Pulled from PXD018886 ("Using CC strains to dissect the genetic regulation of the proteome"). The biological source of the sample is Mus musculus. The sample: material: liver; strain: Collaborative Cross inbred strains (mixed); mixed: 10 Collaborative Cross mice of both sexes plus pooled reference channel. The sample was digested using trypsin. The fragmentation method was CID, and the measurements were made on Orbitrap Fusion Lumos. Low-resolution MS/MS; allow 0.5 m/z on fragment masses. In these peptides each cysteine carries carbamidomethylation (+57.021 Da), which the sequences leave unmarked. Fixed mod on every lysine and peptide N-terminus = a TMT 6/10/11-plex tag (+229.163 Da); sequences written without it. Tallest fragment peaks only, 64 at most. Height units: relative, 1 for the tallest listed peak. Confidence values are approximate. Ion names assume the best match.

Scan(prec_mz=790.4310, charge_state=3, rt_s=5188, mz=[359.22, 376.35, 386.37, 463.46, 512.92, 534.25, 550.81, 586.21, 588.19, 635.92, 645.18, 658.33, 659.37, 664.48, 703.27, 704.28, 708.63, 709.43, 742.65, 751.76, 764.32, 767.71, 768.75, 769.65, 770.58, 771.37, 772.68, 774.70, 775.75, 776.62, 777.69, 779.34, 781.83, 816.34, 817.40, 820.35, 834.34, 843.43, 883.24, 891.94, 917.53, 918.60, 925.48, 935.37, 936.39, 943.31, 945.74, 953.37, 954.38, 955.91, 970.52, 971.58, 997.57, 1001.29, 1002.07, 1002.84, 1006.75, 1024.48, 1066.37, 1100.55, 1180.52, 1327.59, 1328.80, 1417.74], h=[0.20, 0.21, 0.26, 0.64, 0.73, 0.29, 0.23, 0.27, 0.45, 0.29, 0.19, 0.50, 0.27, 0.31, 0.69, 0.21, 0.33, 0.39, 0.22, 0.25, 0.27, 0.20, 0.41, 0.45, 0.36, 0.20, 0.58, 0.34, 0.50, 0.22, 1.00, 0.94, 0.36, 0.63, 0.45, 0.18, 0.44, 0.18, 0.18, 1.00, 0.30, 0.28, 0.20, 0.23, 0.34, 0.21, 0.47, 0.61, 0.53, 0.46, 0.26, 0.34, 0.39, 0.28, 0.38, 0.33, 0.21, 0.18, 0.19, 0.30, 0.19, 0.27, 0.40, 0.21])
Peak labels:
359.22  y3
588.19  y5
703.27  y6
816.34  y7
953.37  y8
1066.37  y9
1180.52  y10
1327.59  y11
664.48  y11 2+
764.32  y13 2+
658.33  b5
386.37  b6 2+
777.69  b13 2+
834.34  b14 2+
955.91  b16 2+
925.48  b8-H2O
1024.48  b9-H2O
586.21  b10-H2O 2+
891.94  y16 2+ or b15 2+
935.37  y8-H2O or y17 2+
659.37  b5 isotope
704.28  y6 isotope
Possible peptides:
#1 AAQSALATVFNLHLDQTPSR (high, 99%)
Mods: only the fixed ones
Calculated mass: 2368.2702 Da
Precursor error: +0.4 ppm
Bond coverage: 12 of 19
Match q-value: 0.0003
Species: Mus musculus
Precursor neutral mass: 2368.271 Da